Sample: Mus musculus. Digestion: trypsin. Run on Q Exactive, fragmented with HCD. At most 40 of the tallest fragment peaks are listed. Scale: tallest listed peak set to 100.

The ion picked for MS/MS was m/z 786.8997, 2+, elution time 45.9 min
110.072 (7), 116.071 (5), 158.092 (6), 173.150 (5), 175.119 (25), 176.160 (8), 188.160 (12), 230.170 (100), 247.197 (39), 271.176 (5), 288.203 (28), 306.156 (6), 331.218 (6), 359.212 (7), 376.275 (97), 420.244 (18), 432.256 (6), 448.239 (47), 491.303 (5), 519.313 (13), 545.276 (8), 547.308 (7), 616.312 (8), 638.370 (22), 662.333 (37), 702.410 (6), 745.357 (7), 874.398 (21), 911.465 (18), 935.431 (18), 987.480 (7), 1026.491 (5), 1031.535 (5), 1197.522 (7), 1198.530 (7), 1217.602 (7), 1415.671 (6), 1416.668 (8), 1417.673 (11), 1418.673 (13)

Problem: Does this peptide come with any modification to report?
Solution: Yes; a TMT 6/10/11-plex tag on the N-terminus, dioxidation on W1 and a TMT 6/10/11-plex tag on K9.

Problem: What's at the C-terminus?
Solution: K, that is, lysine.

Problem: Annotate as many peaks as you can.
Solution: 376.275 = y1, 491.303 = y2, 638.370 = y3, 911.465 = y6, 1026.491 = y7, 448.239 = b1, 547.308 = b2, 662.333 = b3, 935.431 = b6, 1197.522 = b8, 420.244 = a1, 519.313 = a2, 230.170 = whole tag, 1198.530 = b8 isotope

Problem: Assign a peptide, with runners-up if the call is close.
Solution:
  (tmt)-W(diox)VDGTDFDK(tmt): 0.90